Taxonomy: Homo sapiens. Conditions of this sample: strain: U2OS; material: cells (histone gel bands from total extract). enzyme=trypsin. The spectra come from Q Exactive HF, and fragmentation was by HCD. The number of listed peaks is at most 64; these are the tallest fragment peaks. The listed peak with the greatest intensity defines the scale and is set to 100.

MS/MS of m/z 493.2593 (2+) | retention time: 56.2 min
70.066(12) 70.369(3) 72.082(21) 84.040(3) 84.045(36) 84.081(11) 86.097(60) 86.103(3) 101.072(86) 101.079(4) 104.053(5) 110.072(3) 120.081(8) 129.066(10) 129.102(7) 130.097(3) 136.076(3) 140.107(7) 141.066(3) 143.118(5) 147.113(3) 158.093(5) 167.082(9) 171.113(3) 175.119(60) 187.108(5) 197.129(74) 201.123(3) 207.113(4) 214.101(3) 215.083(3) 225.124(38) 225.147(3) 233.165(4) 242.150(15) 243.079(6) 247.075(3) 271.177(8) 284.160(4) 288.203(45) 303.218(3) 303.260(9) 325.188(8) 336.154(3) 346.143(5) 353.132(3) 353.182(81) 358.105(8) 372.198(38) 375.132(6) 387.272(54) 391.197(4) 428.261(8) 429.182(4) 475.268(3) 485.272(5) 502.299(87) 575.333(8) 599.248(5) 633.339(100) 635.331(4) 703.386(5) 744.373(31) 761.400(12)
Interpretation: (pyro)-QLQMDVIR
Chance of being right: 0.99
Lower-ranked matches: -
PTMs: cyclisation to pyroglutamate on the N-terminus
Molecular formula: C42H72N12O13S
Error: -2.2 ppm
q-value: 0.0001
Observed mass: 984.504 Da
Peak identities:
- 175.119: y1
- 288.203: y2
- 387.272: y3
- 502.299: y4
- 633.339: y5
- 761.400: y6
- 225.124: b2
- 353.182: b3
- 599.248: b5
- 158.093: y1-NH3
- 271.177: y2-NH3
- 485.272: y4-NH3
- 744.373: y6-NH3
- 372.198: y6-H2O++
- 207.113: b2-H2O
- 336.154: b3-NH3
- 84.045: a1
- 197.129: a2
- 325.188: a3
- 242.150: int LQ
- 247.075: int MD
- 346.143: int MDV
- 375.132: int QMD
- 72.082: immonium V
- 86.097: immonium L/I
- 101.072: immonium Q
- 104.053: immonium M